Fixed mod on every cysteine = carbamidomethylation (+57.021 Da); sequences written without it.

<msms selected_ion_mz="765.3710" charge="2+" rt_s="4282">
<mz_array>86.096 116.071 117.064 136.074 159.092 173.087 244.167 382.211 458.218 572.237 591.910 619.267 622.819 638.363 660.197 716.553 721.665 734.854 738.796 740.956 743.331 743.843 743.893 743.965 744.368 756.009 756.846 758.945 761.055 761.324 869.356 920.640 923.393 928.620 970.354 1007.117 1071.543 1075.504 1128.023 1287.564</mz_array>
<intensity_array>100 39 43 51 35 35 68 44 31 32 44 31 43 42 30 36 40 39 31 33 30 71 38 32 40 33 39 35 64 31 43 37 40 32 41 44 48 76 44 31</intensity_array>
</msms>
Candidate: no reliable match
Measured neutral mass: 1528.727 Da

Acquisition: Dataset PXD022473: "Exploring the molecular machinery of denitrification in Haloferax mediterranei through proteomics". Sample source (organism): Haloferax mediterranei ATCC 33500. Recorded for this sample: strain: R-4 (ATCC 33500); material: membrane fraction (detergent micelles); genotype: wild type; treatment: anaerobic with 50 mM nitrate (denitrifying); time: 6 days anaerobic incubation; medium: 20% salt water with 0.5% yeast extract; extract: Triton X-100 solubilised membrane proteins; method: reversed-phase peptide LC, positive ESI QTOF, Auto MS/MS. The protein sample was treated with trypsin for digestion. Fragmented by CID.